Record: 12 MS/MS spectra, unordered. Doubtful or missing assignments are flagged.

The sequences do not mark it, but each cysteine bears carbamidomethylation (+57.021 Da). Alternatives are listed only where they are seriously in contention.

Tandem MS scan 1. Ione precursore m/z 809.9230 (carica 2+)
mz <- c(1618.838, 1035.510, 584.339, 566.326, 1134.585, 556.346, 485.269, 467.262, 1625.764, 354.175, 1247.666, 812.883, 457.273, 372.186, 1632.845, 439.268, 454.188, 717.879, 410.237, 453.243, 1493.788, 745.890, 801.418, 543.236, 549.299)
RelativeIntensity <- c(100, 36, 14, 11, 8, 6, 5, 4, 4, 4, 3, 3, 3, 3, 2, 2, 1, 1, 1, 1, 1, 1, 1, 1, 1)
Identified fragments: 354.18 [b5-H2O], 372.19 [b5], 467.26 [b6-H2O], 485.27 [b6], 549.30 [y4-H2O], 556.35 [a7], 566.33 [b7-H2O], 584.34 [b7], 745.89 [y14²⁺], 801.42 [prec-NH3²⁺], 1035.51 [y9], 1134.59 [y10], 1247.67 [y11], 1618.84 [prec]
Proposed sequence: GAGSVLVPEQGGYKEK
How sure: high, 90%

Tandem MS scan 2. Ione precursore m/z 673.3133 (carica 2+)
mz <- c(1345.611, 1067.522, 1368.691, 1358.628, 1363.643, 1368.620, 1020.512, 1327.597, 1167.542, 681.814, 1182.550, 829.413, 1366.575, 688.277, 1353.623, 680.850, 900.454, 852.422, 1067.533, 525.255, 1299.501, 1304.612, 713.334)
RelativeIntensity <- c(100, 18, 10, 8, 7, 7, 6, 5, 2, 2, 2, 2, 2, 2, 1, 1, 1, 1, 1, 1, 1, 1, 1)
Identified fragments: 525.26 [y8-H2O²⁺], 713.33 [y5], 1067.52 [y8], 1182.55 [y9], 1345.61 [prec]
Proposed sequence: YDPEKNEWHK
How sure: high, 90%

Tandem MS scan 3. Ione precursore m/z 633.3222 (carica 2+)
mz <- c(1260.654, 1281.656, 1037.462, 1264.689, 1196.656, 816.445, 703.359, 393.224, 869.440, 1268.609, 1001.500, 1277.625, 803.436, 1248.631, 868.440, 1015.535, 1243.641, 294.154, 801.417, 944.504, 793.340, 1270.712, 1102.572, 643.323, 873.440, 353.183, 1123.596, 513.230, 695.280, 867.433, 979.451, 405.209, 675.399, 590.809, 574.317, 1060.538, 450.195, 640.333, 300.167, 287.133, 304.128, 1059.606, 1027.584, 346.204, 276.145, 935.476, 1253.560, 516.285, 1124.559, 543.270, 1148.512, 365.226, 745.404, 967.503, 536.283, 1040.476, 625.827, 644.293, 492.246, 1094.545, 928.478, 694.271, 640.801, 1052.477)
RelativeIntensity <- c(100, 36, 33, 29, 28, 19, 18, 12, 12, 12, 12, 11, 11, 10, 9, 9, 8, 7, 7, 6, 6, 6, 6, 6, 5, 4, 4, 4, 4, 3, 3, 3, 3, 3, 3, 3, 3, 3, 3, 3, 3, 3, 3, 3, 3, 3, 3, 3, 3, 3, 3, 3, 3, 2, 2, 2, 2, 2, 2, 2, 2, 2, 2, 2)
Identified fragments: 304.13 [b3-H2O], 346.20 [y3], 450.20 [b4], 543.27 [y10-NH3²⁺], 574.32 [y5], 703.36 [y6], 816.45 [y7], 944.50 [y8], 1015.54 [y9], 1102.57 [y10]
Proposed sequence: YSAQIEDLQAK
How sure: high, 90%

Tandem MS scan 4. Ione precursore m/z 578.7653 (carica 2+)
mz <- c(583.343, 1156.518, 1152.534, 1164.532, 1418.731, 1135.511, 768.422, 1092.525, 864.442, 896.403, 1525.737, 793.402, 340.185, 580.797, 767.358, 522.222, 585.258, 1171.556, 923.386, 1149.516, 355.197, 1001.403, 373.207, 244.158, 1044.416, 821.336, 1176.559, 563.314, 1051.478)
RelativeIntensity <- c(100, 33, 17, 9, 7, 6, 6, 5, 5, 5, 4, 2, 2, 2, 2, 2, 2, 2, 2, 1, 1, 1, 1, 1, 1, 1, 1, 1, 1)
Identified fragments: 522.22 [y9²⁺], 767.36 [y7], 896.40 [y8], 923.39 [b8], 1051.48 [b9], 1156.52 [prec]
Proposed sequence: LM(ox)EAM(ox)SEVKS
How sure: high, 90%

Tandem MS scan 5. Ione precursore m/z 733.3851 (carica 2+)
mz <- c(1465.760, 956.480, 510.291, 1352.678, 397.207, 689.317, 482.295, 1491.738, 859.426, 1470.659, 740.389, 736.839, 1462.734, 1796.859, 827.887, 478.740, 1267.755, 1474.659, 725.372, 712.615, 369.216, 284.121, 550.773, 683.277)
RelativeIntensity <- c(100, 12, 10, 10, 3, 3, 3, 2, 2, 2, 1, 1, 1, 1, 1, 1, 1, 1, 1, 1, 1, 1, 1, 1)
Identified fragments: 284.12 [internal PAD], 397.21 [b4], 478.74 [y10²⁺], 482.30 [a5], 510.29 [b5], 689.32 [y7], 859.43 [y9], 956.48 [y10], 1352.68 [y14], 1465.76 [prec]
Proposed sequence: LPADLPGLGGPSSER
How sure: high, 90%

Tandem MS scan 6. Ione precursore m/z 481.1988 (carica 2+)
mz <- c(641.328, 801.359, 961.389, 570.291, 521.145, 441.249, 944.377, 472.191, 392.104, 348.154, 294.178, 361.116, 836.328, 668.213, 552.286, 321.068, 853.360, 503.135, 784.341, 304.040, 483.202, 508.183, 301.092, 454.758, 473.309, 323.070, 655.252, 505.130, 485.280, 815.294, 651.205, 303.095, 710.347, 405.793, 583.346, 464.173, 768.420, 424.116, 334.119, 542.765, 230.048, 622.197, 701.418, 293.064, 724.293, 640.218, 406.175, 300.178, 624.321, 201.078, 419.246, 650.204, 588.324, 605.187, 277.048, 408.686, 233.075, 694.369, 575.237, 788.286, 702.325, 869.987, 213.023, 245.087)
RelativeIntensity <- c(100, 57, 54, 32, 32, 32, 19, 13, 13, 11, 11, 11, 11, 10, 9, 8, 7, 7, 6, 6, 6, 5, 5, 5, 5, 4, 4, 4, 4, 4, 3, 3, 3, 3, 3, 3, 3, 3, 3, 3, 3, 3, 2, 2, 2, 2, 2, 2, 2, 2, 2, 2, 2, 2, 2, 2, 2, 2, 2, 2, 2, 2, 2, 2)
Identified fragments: 294.18 [y2], 321.07 [b2], 348.15 [internal AEF], 361.12 [internal CAE], 392.10 [b3], 441.25 [y3], 472.19 [prec-H2O²⁺], 503.14 [b4-H2O], 508.18 [internal CAEF], 521.15 [b4], 552.29 [y4-H2O], 570.29 [y4], 640.22 [a5], 641.33 [y5], 650.20 [b5-H2O], 668.21 [b5], 801.36 [y6], 961.39 [prec]
Proposed sequence: CCAEFFK
How sure: very high, 99%

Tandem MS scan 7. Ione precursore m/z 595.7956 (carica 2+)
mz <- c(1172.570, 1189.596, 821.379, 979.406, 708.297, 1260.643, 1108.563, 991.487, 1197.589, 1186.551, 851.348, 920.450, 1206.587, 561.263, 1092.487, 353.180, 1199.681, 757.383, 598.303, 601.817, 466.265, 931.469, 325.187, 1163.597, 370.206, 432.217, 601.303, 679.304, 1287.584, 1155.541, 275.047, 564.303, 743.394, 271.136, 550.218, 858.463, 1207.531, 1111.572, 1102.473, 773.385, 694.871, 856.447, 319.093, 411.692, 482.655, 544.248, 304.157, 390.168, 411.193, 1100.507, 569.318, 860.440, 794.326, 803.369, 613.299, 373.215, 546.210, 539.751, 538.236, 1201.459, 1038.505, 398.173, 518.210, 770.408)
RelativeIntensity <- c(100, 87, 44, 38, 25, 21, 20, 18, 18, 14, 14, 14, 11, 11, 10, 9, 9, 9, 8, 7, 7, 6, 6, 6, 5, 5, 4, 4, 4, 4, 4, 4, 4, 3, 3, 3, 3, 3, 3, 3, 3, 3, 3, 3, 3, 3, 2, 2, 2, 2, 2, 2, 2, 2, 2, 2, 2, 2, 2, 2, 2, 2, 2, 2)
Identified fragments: 271.14 [b3], 304.16 [y2], 353.18 [b4-NH3], 370.21 [b4], 390.17 [internal LM(ox)E], 411.19 [y6²⁺], 432.22 [y3], 466.27 [b5-NH3], 561.26 [y4], 613.30 [b6-NH3], 708.30 [y5], 757.38 [y6-CH4SO], 803.37 [y6-H2O], 821.38 [y6], 856.45 [y7-CH4SO], 920.45 [y7], 991.49 [y8]
Proposed sequence: QAAVLM(ox)EQER
How sure: very high, 99%

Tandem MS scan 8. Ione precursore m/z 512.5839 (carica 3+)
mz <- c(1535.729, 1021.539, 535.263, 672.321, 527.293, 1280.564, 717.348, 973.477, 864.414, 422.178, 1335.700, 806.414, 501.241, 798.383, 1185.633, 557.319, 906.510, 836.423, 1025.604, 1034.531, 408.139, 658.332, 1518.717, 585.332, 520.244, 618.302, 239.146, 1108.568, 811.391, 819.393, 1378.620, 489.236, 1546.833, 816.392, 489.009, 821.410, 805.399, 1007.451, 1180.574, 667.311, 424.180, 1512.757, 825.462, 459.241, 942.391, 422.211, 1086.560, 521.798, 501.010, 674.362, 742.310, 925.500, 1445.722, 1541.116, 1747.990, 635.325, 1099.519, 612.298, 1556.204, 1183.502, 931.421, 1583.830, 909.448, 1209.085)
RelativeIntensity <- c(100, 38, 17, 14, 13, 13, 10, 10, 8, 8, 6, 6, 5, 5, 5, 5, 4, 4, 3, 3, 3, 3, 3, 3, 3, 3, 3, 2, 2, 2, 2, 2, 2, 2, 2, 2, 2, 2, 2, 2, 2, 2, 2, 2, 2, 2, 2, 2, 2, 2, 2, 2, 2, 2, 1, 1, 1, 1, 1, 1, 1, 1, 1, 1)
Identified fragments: 239.15 [b2-NH3], 422.18 [y3], 501.24 [b8²⁺], 535.26 [y4], 557.32 [b5], 672.32 [y5], 717.35 [b6], 819.39 [y6], 836.42 [a7], 864.41 [b7], 1183.50 [y9], 1280.56 [y10], 1535.73 [prec]
Proposed sequence: VRPGFCFHLCSR
How sure: very high, 99%

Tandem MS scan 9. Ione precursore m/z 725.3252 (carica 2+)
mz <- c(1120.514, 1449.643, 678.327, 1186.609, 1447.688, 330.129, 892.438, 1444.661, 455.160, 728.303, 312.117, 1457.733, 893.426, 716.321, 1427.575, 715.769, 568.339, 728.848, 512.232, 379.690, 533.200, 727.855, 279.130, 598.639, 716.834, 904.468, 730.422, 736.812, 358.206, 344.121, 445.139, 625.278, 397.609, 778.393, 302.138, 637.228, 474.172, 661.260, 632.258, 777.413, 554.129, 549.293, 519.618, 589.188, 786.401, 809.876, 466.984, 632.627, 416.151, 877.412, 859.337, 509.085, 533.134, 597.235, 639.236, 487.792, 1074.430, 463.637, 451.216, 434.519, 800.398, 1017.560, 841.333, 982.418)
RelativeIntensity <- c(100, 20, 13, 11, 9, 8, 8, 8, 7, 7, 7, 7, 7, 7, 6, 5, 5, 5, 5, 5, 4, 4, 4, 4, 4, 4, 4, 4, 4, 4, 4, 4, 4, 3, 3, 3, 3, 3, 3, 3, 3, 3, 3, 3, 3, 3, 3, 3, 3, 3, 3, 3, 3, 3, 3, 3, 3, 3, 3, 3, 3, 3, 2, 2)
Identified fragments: 302.14 [a3], 312.12 [b3-H2O], 330.13 [b3], 512.23 [y9²⁺], 549.29 [y5], 625.28 [y11²⁺], 678.33 [y6], 716.32 [prec-H2O²⁺], 777.41 [y7], 892.44 [y8], 982.42 [b9-H2O], 1120.51 [y10], 1449.64 [prec]
Proposed sequence: EAEPMDVEVSTDK
How sure: very high, 99%

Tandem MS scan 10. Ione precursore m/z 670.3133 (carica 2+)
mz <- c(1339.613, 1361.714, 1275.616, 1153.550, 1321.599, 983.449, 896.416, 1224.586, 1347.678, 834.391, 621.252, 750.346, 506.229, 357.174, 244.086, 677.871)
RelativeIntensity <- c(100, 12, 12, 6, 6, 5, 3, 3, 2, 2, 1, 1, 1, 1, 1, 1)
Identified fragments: 357.17 [b4], 506.23 [y4], 621.25 [y5], 834.39 [b8], 896.42 [y7], 983.45 [y8], 1153.55 [y10], 1224.59 [y11], 1339.61 [prec]
Proposed sequence: DAGLSFKDDM(ox)PK
How sure: high, 90%

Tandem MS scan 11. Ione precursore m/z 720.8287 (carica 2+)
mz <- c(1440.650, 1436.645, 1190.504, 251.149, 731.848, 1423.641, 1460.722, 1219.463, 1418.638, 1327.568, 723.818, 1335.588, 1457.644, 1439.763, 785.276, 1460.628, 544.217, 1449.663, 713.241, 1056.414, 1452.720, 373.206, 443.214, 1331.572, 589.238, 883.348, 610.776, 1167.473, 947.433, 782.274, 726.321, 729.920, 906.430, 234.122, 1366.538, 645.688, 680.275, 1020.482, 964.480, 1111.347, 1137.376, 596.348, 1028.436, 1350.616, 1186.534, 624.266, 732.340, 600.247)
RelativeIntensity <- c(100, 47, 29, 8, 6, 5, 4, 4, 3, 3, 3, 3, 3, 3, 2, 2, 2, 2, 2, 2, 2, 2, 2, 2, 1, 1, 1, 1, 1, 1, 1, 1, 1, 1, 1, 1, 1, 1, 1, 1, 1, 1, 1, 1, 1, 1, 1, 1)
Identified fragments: 251.15 [b2], 1190.50 [y11], 1327.57 [y12], 1440.65 [prec]
Proposed sequence: LHPSESGWGGEER
How sure: low, 60%

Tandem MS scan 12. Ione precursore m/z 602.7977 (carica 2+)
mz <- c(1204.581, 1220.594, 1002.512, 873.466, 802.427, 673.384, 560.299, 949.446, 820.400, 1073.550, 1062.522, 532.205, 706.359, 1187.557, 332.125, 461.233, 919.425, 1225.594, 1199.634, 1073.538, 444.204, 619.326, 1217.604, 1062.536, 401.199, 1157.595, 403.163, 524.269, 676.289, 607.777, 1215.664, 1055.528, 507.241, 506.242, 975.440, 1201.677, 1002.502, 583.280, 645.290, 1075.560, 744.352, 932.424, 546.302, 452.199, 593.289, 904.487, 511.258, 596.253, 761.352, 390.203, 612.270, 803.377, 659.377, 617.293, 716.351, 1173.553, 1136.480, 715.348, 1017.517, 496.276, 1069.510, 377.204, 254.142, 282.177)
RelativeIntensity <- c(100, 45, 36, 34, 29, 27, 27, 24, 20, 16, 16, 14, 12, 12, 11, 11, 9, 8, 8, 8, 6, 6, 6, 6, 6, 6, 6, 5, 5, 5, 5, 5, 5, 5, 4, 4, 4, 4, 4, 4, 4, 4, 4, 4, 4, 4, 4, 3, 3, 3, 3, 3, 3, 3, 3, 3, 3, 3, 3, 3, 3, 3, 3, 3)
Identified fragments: 390.20 [y3], 444.20 [y4-NH3], 461.23 [y4], 560.30 [y5], 617.29 [a5], 645.29 [b5], 744.35 [b6], 1055.53 [y9-H2O], 1073.55 [y9], 1204.58 [prec]
Proposed sequence: MDVEK(ac)VADQK
How sure: high, 90%

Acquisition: Organism of origin: Mus musculus. The proteins were cleaved with trypsin. The data come from timsTOF Pro 2. Processing: isotope clusters collapsed and converted to charge 1; other peaks left as measured.